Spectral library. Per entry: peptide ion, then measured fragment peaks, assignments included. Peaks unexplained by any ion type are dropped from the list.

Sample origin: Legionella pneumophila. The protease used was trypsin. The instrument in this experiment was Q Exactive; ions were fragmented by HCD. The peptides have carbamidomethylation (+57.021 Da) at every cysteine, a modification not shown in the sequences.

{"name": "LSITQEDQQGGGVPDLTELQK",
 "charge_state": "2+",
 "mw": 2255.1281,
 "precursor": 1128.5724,
 "moz": [129.102,147.113,201.123,215.139,230.113,242.150,257.161,258.108,258.145,275.171,296.197,326.171,355.124,359.155,373.135,388.255,397.244,415.255,472.240,474.183,517.298,525.303,543.313,556.261,618.346,654.345,669.345,672.356,731.430,787.383,846.456,897.431,915.441,925.499,943.509,1025.490,1042.578,1043.500,1099.599,1156.621,1213.642,1295.623,1313.633,1324.675,1341.700,1452.734,1584.786,1713.828],
 "int": [3,5,5,4,10,4,5,3,8,8,8,3,3,5,4,15,5,6,3,5,14,3,4,5,16,3,7,4,13,5,3,3,4,5,100,3,5,5,7,9,30,3,5,8,5,5,6,4],
 "assignment": ["y1-H2O","y1","b2","internal IT","internal TQ","internal LQ","y2-H2O","internal QE","y2-NH3","y2","b3-H2O","internal PDL","internal QED-H2O","internal TQE","internal QED","y3","b4-H2O","b4","internal ITQE","internal TQED","y4","b5-H2O","b5","internal PDLTE","y5","b6-H2O","internal PDLTEL","b6","y6","b7","y7","b8-H2O","b8","y8-H2O","y8","b9-H2O","y9","b9","y10","y11","y12","b13-H2O","b13","y13-NH3","y13","y14-NH3","y15","y16"]}
Probability: 0.99

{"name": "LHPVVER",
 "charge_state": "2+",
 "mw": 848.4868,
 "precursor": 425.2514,
 "moz": [102.056,110.072,158.093,169.134,175.119,197.129,223.156,229.119,235.119,251.151,296.197,300.180,359.704,368.709,386.204,403.231,502.300,582.326,599.352],
 "int": [2,18,1,2,11,4,16,1,1,55,2,2,2,4,2,3,2,4,100],
 "assignment": ["E immonium","H immonium","y1-NH3","internal PV-CO","y1","internal PV","a2","internal VE","internal HP","b2","internal PVV","y5++","y6-H2O++","y6++","y3-NH3","y3","y4","y5-NH3","y5"]}
Probability: 0.99

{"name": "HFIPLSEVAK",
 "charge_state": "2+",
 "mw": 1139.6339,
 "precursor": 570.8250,
 "moz": [102.055,110.072,120.081,129.102,130.086,147.113,183.149,200.139,201.123,211.144,218.150,257.139,285.134,317.218,380.208,398.218,427.218,526.287,533.292,597.324,743.430,824.430,856.514,1003.582],
 "int": [6,98,16,41,12,29,21,9,12,11,34,55,100,12,72,35,15,13,9,7,90,23,56,30],
 "assignment": ["E immonium","H immonium","F immonium","y1-H2O","y1-NH3","y1","internal IP-CO","y2-H2O","y2-NH3","internal IP","y2","a2","b2","y3","b3-H2O","b3","internal PLSE","internal PLSEV","y5","internal PLSEVA","y7","b7","y8","y9"]}
Probability: 0.99

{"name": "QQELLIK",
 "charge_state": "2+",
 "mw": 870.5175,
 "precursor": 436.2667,
 "moz": [101.071,102.055,129.102,130.086,147.113,239.114,240.098,242.186,260.197,356.218,369.140,373.281,427.261,481.240,482.225,486.365,594.325,597.397,615.407,707.410],
 "int": [13,8,63,55,100,9,43,8,59,11,42,37,50,32,17,20,48,8,32,11],
 "assignment": ["a1","E immonium","y1-H2O","y1-NH3","y1","b2-H2O","b2-NH3","y2-H2O","y2","internal ELL","b3-NH3","y3","prec-H2O++","b4-H2O","b4-NH3","y4","b5-H2O","y5-H2O","y5","b6-H2O"]}
Probability: 0.99

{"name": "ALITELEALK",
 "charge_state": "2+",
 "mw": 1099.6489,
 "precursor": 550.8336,
 "moz": [129.102,130.086,147.113,157.133,173.092,183.077,185.128,187.144,197.128,199.180,201.087,215.139,227.175,231.097,243.134,260.197,298.212,314.171,331.234,344.182,399.259,449.765,460.276,473.224,573.360,702.403,803.451,898.522,916.535],
 "int": [6,5,12,100,8,4,80,10,4,10,5,15,4,5,4,7,10,8,15,4,4,4,8,5,18,28,100,4,55],
 "assignment": ["y1-H2O","y1-NH3","y1","a2","internal EA-CO","internal EA-H2O","b2","internal IT-CO","internal IT-H2O","internal LI-CO","internal EA","internal IT","internal LI","internal TE","internal EL","y2","b3","internal LEA","y3","internal ITE","b4","y8-H2O++","y4","internal TELE","y5","y6","y7","y8-H2O","y8"]}
Probability: 0.99